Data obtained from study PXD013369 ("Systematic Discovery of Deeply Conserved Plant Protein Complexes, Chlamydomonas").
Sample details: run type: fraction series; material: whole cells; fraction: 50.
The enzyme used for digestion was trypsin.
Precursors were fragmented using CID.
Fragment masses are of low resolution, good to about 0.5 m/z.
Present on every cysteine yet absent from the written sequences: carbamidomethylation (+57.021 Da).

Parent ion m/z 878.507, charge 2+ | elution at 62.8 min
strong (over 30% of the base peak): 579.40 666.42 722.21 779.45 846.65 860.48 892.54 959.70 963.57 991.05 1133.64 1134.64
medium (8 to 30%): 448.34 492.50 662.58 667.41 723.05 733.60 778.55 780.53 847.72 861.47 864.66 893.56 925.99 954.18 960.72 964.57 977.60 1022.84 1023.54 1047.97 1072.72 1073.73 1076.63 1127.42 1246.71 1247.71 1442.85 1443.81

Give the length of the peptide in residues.
17 residues long.

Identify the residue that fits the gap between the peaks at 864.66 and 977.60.
Subtraction gives 112.94, which matches the residue mass of leucine or isoleucine (L/I) (113.08).

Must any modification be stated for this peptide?
None.

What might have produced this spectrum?
LSLPVLGLALLSMSEGR 99%

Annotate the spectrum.
448.34 is y4; 579.40 is y5; 666.42 is y6; 779.45 is y7; 892.54 is y8; 963.57 is y9; 1076.63 is y10; 1133.64 is y11; 1246.71 is y12; 1442.85 is y14; 722.21 is y14++; 778.55 is y15++; 864.66 is b9; 977.60 is b10; 492.50 is b5-H2O; 662.58 is b7-H2O; 846.65 is b9-H2O; 959.70 is b10-H2O; 1072.72 is b11-H2O; 667.41 is y6 isotope; 780.53 is y7 isotope; 847.72 is b9-H2O isotope; 893.56 is y8 isotope; 960.72 is b10-H2O isotope; 964.57 is y9 isotope; 1073.73 is b11-H2O isotope; 1134.64 is y11 isotope; 1247.71 is y12 isotope; 1443.81 is y14 isotope

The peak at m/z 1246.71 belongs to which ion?
m/z 1246.71 is labelled y12, which refers to the last 12 residues (LGLALLSMSEGR), charge 1+.